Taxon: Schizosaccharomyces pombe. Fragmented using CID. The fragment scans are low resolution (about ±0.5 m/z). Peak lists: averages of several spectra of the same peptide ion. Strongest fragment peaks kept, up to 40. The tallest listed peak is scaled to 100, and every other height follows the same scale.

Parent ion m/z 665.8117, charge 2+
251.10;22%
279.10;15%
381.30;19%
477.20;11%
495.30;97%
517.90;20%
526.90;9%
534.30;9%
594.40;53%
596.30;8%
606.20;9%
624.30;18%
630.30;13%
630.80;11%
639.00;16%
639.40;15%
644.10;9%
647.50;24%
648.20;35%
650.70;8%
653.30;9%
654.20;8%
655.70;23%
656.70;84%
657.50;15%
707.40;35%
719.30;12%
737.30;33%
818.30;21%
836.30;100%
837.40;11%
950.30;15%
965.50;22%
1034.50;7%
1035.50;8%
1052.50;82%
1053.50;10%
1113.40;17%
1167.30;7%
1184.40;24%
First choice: DYSEELVNYAK
Estimated probability: 99%
Runners-up: n/a
Cleavages seen: 8 of 10; Order not fixed by the main ion series: D1-Y2
Peak identities: 251.10 [a2], 279.10 [b2], 381.30 [y3], 477.20 [b4-H2O or y4-H2O], 495.30 [y4], 517.90 [y9-H2O^2+], 526.90 [y9^2+], 594.40 [y5], 596.30 [a5], 606.20 [b5-H2O], 624.30 [b5], 656.70 [precursor-H2O^2+], 707.40 [y6], 719.30 [b6-H2O], 737.30 [b6], 818.30 [b7-H2O or y7-H2O], 836.30 [y7 or b7], 950.30 [b8], 965.50 [y8], 1034.50 [y9-H2O], 1035.50 [y9-NH3], 1052.50 [y9], 1053.50 [y9 M+1], 1113.40 [b9], 1167.30 [b10-NH3], 1184.40 [b10]